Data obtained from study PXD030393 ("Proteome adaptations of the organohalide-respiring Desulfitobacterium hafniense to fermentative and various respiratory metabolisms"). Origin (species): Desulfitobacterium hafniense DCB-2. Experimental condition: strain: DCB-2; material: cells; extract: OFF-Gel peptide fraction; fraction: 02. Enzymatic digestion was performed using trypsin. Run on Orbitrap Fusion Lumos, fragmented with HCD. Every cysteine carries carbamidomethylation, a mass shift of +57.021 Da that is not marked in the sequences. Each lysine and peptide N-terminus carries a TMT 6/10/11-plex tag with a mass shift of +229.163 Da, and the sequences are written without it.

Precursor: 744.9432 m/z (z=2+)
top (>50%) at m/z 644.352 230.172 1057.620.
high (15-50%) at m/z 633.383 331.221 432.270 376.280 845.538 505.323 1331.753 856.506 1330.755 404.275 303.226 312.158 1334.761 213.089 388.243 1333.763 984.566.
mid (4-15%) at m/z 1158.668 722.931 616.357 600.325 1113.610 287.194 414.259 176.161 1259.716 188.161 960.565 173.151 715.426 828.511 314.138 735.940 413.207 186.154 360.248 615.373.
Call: TTPDVIQEK
Conf.: 99%
Modified residues: only the fixed ones
Precursor error: +7.9 ppm
Backbone bonds with an ion: 7 of 8
Taxon: Desulfitobacterium hafniense
Ion assignments: 376.280 y1; 505.323 y2; 633.383 y3; 845.538 y5; 960.565 y6; 1057.620 y7; 1158.668 y8; 331.221 b1; 432.270 b2; 644.352 b4; 856.506 b6; 984.566 b7; 1113.610 b8; 615.373 y3-H2O; 616.357 y3-NH3; 828.511 y5-NH3; 414.259 b2-H2O; 303.226 a1; 404.275 a2; 735.940 prec-H2O++; 213.089 internal PD; 312.158 internal PDV; 314.138 internal TPD; 413.207 internal TPDV; 230.172 tag ion